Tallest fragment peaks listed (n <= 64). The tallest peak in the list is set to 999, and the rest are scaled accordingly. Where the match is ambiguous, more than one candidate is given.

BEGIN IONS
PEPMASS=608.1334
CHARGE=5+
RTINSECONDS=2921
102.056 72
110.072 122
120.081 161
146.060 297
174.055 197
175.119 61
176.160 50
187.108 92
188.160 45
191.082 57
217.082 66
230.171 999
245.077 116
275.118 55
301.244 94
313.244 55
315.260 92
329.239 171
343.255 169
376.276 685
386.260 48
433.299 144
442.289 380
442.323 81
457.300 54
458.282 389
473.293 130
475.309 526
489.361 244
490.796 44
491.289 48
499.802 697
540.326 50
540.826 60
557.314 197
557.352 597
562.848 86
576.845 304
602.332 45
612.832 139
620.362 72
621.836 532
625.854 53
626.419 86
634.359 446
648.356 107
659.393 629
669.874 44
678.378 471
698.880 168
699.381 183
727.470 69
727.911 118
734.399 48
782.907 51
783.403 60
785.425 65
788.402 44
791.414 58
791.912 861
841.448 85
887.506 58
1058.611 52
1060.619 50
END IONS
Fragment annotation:
* 102.06 = imm(E)
* 110.07 = imm(H)
* 120.08 = imm(F)
* 217.08 = int. DE-CO
* 230.17 = tag ion
* 245.08 = int. DE
* 315.26 = a1
* 343.26 = b1
* 376.28 = y1
* 442.29 = y5^2+
* 458.28 = b2
* 473.29 = int. K(+229.16)D
* 489.36 = y2
* 490.80 = y6-H2O^2+
* 491.29 = y6-NH3^2+
* 499.80 = y6^2+
* 557.31 = y7^2+
* 576.85 = b5^2+
* 602.33 = int. K(+229.16)DE
* 612.83 = y8-H2O^2+
* 620.36 = a3
* 621.84 = y8^2+
* 626.42 = y3
* 634.36 = b6^2+
* 648.36 = b3
* 678.38 = y9^2+
* 698.88 = b7^2+
* 699.38 = b7^2+ iso1
* 727.47 = y4
* 727.91 = y10^2+
* 734.40 = b8^2+
* 782.91 = b9-H2O^2+
* 783.40 = b9-NH3^2+
* 785.43 = y11^2+
* 791.91 = b9^2+
* 841.45 = b10^2+
Plausible peptides:
1) (+229.16)-IDW(+3.99)FK(+229.16)DEADVLEDDRTHIK(+229.16) (90%)
PTMs: a TMT 6/10/11-plex tag on the N-terminus, oxidation to kynurenine on W3, a TMT 6/10/11-plex tag on K5 and a TMT 6/10/11-plex tag on K19; Molecular formula: C127[13C]12H217N30[15N]3O42; Intensity explained: 69%; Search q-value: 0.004; From protein: Titin (Ttn, A2ASS6); Position in protein: 18639-18657; Taxon: Mus musculus

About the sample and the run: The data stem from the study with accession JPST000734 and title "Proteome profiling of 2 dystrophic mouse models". The sample originates from Mus musculus. Peptides were generated by digestion with trypsin. Instrument = Q Exactive; fragmentation = HCD.